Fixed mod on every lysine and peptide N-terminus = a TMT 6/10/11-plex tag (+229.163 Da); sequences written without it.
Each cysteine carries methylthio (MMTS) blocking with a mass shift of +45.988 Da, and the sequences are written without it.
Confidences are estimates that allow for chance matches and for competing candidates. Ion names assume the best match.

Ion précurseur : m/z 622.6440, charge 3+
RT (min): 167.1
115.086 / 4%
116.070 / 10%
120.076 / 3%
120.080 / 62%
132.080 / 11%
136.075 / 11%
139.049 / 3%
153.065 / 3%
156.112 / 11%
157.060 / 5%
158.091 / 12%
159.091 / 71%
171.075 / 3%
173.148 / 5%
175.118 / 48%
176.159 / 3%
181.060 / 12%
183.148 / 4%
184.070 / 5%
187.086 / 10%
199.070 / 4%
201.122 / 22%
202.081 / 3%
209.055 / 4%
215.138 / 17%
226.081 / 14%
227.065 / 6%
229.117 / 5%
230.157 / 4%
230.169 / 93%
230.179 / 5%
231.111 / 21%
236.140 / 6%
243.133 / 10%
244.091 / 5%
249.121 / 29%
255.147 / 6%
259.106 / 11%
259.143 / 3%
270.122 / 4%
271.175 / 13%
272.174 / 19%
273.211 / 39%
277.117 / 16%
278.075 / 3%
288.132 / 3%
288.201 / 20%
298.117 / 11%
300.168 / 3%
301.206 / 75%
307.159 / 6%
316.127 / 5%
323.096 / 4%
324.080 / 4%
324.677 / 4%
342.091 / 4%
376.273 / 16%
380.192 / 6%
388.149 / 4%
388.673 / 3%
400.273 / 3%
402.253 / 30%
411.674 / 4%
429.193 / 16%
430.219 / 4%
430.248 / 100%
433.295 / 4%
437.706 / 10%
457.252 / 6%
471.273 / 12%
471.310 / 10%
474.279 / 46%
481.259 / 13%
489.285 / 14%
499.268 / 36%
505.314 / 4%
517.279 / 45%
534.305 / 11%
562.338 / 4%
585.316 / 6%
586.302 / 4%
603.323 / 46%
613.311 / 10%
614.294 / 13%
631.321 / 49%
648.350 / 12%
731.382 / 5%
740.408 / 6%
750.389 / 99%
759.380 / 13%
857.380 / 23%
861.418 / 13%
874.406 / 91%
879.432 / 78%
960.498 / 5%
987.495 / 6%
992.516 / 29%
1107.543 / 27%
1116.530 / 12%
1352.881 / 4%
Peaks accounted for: y1 175.118; y2 288.201; y3 474.279; y4 603.323; y5 750.389; y6 879.432; y7 992.516; y8 1107.543; b1 301.206; b2 430.248; b3 517.279; b4 631.321; b5 759.380; b6 874.406; b7 987.495; b8 1116.530; y1-NH3 158.091; y2-NH3 271.175; y3-NH3 457.252; y4-H2O 585.316; y6-H2O 861.418; b3-H2O 499.268; b4-H2O 613.311; b4-NH3 614.294; b6-NH3 857.380; a1 273.211; a2 402.253; a3 489.285; a5 731.382; int(SN-H2O) 184.070; int(DL-CO) 201.122; int(SN) 202.081; int(LE-CO) 215.138; int(DL) 229.117; int(LE) 243.133; int(QD) 244.091; int(EF-CO) 249.121; int(EF-H2O) 259.106; int(WL-CO) 272.174; int(EF) 277.117; int(EW-CO) 288.132; int(EW-H2O) 298.117; int(WL) 300.168; int(EW) 316.127; Imm-F 120.080; Imm-W 159.091; cleaved tag 230.169
Putative peptide: AESNQDLEFEWLR
Estimated confidence: 0.99
Mods: only the fixed ones
Explained intensity: 80%
Precursor neutral mass: 1864.910 Da

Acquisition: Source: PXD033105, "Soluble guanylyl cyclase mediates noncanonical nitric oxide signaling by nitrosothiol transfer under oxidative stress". Species in the dataset: Mus musculus and Rattus norvegicus. Proteins were subjected to digestion with trypsin. Spectra from Q Exactive HF.